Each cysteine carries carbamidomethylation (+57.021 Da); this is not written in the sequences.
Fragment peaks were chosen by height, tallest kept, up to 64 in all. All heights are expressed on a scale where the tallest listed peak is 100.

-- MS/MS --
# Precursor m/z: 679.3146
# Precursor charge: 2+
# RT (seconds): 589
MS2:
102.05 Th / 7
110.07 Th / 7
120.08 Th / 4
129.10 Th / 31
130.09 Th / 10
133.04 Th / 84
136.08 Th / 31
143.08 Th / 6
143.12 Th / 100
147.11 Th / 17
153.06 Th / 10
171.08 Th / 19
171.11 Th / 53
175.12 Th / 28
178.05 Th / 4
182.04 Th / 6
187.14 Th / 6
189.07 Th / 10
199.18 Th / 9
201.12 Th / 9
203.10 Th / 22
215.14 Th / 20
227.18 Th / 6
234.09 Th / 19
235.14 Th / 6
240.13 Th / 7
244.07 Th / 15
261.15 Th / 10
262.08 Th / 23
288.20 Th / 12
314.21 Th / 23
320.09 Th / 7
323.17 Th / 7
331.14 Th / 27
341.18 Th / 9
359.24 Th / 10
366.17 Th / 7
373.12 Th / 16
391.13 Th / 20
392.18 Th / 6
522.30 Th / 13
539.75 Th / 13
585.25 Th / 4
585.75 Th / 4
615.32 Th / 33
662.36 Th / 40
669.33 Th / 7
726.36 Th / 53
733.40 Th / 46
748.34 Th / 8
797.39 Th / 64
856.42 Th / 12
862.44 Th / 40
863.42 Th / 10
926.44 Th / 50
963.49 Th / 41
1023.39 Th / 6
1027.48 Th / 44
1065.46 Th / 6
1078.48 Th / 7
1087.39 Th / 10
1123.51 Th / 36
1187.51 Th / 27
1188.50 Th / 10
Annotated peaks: y1 at 175.12; y2 at 288.20; y3 at 359.24; y4 at 522.30; y5 at 669.33; y6 at 726.36; y7 at 797.39; y8 at 926.44; y9 at 1027.48; y10 at 1187.51; b2 at 171.11; b3 at 331.14; y6-CH4SO at 662.36; y7-CH4SO at 733.40; y8-CH4SO at 862.44; y9-CH4SO at 963.49; y10-CH4SO at 1123.51; y10-H2O++ at 585.25; y10-NH3++ at 585.75; a2 at 143.12; internal CT-CO at 234.09; internal CT-H2O at 244.07; internal CT at 262.08; internal CTE-H2O at 373.12; internal CTE at 391.13; imm(E) at 102.05; imm(C(cam)) at 133.04; imm(Y) at 136.08
ID: AVCTEAGM[Oxidation]YALR (firm)
Mods: oxidation on M8
Formula: C56H92N16O19S2
Explained intensity: 70%
Bonds covered: 10 of 11
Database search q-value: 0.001
Species: Dictyostelium discoideum
Observed mass: 1356.615 Da
Order not fixed by the main ion series: A1-V2

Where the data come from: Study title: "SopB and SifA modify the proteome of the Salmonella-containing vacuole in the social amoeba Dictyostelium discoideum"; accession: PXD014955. The study's record names Dictyostelium discoideum and Salmonella enterica subsp. enterica serovar Typhimurium str. 14028S. Sample conditions: fraction: gel slice 6. Enzymatic digestion was performed using trypsin. The fragmentation method was HCD, and the measurements were made on Q Exactive.